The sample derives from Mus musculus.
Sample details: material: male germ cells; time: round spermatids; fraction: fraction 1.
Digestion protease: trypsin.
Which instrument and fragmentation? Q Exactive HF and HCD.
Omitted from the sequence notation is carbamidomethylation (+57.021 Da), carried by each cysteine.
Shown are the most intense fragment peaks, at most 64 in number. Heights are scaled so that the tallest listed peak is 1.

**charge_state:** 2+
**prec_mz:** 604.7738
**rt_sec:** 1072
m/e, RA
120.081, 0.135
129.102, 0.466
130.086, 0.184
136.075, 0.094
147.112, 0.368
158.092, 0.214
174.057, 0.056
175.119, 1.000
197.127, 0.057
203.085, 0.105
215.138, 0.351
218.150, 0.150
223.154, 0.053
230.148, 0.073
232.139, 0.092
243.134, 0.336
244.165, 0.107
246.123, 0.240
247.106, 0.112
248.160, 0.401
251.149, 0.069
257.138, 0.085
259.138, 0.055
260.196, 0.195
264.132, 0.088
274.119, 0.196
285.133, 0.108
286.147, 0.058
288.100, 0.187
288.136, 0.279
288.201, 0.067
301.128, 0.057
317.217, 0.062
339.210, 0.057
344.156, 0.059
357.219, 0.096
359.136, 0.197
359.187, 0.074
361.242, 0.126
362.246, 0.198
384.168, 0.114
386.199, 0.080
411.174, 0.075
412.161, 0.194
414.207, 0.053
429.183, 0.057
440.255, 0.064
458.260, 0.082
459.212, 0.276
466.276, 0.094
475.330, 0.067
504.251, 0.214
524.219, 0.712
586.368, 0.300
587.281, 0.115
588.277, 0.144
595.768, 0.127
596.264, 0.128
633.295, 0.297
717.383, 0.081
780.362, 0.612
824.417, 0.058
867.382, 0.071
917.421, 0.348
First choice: QYHFESNQR
ID confidence: almost certain, 99%
Modifications: none
Molecular formula: C52H73N17O17
Calculated mass: 1207.5370 Da
Precursor mass error: -3.3 ppm
Explained intensity: 36%
Cleavages seen: 5 of 8
Taxon: Mus musculus
Identified fragments: imm(F) 120.081 | imm(Y) 136.075 | y1-NH3 158.092 | y1 175.119 | a2 264.132 | b2-H2O 274.119 | y2-NH3 286.147 | b3-H2O 411.174 | b3-NH3 412.161 | b3 429.183 | y7²⁺ 459.212 | y4 504.251 | precursor-H2O²⁺ 595.768 | precursor-NH3²⁺ 596.264 | y5 633.295 | y6 780.362 | y7 917.421